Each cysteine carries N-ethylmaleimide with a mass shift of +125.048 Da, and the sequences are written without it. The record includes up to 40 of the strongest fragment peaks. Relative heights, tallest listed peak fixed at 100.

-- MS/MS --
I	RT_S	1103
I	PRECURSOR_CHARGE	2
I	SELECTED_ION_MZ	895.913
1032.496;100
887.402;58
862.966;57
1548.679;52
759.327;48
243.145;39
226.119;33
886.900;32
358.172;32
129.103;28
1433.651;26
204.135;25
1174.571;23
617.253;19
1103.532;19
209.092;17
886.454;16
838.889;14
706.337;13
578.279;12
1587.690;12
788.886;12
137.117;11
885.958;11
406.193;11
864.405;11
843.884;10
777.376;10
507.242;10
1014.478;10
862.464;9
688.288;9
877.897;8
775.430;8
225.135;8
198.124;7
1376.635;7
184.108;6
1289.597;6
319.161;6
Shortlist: {"NKN(deam)GSDAAPASAGAATSDGK": "99%"}
Modified residues: deamidation on N3; Chemical formula: C70H115N23O32; Bond coverage: 16 of 19; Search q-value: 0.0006; Protein match: Coronin (coro, A0A0B4KEJ7); Location: 496-515; Taxon: Drosophila melanogaster
Ion assignments: 129.103 -> y1-H2O, 204.135 -> y2, 225.135 -> b2-H2O, 226.119 -> b2-NH3, 243.145 -> b2, 319.161 -> y3, 358.172 -> b3, 406.193 -> y4, 507.242 -> y5, 578.279 -> y6, 617.253 -> b6, 688.288 -> b7, 706.337 -> y8, 759.327 -> b8, 777.376 -> y9, 838.889 -> y19++, 864.405 -> y10, 886.900 -> precursor-H2O++, 887.402 -> precursor-NH3++, 1014.478 -> y12-H2O, 1032.496 -> y12, 1103.532 -> y13, 1174.571 -> y14, 1289.597 -> y15, 1376.635 -> y16, 1433.651 -> y17, 1548.679 -> y18, 1587.690 -> b18

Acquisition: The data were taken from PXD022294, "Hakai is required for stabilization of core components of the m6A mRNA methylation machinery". The sample was obtained from Drosophila melanogaster. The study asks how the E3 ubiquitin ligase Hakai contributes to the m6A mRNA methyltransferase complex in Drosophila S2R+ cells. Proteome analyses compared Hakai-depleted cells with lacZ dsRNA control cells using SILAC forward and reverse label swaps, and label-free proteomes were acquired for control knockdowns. Digestion enzyme: trypsin. Mass spectrometer Q Exactive Plus, fragmentation HCD.